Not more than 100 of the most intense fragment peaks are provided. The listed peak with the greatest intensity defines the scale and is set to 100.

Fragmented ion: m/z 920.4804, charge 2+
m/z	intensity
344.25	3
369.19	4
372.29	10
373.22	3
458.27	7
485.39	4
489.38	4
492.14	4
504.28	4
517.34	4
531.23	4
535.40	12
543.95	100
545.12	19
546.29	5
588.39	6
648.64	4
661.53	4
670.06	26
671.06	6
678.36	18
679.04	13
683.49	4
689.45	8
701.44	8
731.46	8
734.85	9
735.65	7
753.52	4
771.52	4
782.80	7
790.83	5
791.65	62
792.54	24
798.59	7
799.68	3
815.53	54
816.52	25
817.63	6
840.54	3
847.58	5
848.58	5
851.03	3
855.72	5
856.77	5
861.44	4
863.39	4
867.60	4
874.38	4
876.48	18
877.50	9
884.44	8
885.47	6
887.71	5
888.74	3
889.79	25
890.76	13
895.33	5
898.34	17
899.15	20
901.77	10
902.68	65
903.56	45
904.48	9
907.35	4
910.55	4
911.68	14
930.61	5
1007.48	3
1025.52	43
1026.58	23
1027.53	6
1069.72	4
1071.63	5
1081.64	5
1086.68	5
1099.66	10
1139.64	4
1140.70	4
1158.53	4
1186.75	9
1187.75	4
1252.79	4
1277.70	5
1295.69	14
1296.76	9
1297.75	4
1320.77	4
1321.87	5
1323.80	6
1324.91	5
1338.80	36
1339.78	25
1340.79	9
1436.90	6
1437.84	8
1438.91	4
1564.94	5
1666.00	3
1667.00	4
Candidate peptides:
1. (fo)-TELLPGDRDNLAIQTR: 0.70
2. T(fo)ELLPGDRDNLAIQTR: 0.15
The doubt is over which residue is modified.
Labelled peaks (top candidate): 543.95 y9²⁺, 791.65 y14²⁺, 815.53 y7, 1025.52 b9, 816.52 y7+i, 1026.58 b9+i, 678.36 y12²⁺, 911.68 p-H2O²⁺, 1295.69 a12, 372.29 b3, 734.85 y13²⁺, 701.44 y6, 1323.80 b12, 588.39 y5, 1436.90 b13, 930.61 y8, 1324.91 b12+i, 1086.68 y9, 1252.79 b11, 1667.00 b15+i, 485.39 b4, 683.49 y6-H2O, 910.55 b8, 1139.64 b10, 517.34 y4, 1666.00 b15, 344.25 a3, 373.22 b3+i, 1007.48 b9-H2O

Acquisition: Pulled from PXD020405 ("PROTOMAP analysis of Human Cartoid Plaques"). Sample from Homo sapiens. Sample details: material: carotid atherosclerotic plaque tissue; clinical group: carotid atherosclerosis; method: SDS-PAGE in-gel tryptic digest, label-free LC-MS/MS; fraction: gel band 19. The digestion used trypsin. Fragmentation technique: CID. Fragment masses are of low resolution, good to about 0.5 m/z.